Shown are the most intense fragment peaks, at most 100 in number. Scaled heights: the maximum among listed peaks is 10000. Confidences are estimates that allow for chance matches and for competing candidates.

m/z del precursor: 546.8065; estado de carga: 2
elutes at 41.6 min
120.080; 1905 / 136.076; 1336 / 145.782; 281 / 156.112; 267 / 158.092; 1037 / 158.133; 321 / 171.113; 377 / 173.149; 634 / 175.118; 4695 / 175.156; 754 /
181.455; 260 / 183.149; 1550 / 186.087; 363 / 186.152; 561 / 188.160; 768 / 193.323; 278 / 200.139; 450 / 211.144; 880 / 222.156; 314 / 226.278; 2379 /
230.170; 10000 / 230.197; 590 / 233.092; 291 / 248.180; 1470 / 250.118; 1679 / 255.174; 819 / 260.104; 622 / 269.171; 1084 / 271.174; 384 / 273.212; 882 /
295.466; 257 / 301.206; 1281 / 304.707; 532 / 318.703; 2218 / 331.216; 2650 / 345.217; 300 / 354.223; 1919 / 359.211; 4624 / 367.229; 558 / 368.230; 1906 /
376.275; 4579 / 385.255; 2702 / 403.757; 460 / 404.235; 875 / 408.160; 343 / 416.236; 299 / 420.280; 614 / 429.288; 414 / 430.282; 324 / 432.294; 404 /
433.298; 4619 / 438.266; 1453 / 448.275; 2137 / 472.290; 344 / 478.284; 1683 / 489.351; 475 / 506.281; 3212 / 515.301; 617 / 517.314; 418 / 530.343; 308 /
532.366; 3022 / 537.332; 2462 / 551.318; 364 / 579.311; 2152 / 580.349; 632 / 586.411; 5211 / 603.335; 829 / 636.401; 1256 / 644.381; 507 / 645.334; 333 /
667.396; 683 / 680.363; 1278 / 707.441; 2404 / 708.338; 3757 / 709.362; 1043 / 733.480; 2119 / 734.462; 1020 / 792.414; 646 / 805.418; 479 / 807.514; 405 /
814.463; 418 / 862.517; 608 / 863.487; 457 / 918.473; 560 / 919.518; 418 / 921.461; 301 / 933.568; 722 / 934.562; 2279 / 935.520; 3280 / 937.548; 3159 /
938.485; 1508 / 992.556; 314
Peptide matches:
  (tmt)-AFMEPLR (confidence 95%)
Formula: C47[13C]4H82N11[15N]O12S | Monoisotopic mass: 1091.6000 Da | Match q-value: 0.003 | Source protein: Probable JmjC domain-containing histone demethylation protein 2C (JMJD1C, Q15652) | Species: Homo sapiens | Measured neutral mass: 1091.598 Da | Order taken from the database: none
What each peak is:
- intact tag, 230.170
- y1, 175.118
- y3, 385.255
- b3, 579.311
- b2, 448.275
- y3-NH3, 368.230
- imm F, 120.080
- b1, 301.206
- y1-NH3, 158.092
- a1, 273.212
- y6, 792.414
- a2, 420.280
- b5, 805.418
- y2-NH3, 271.174
- a3, 551.318
- y5, 645.334

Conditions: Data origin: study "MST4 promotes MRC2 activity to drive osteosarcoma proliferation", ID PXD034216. Species of origin: Homo sapiens. The sample: strain: SaOS-2; material: osteosarcoma cells; tmt mix: MST4 overexpression and empty vector control, three replicates each. Proteolytic enzyme: trypsin. The instrument was Orbitrap Fusion, and the fragmentation method was HCD.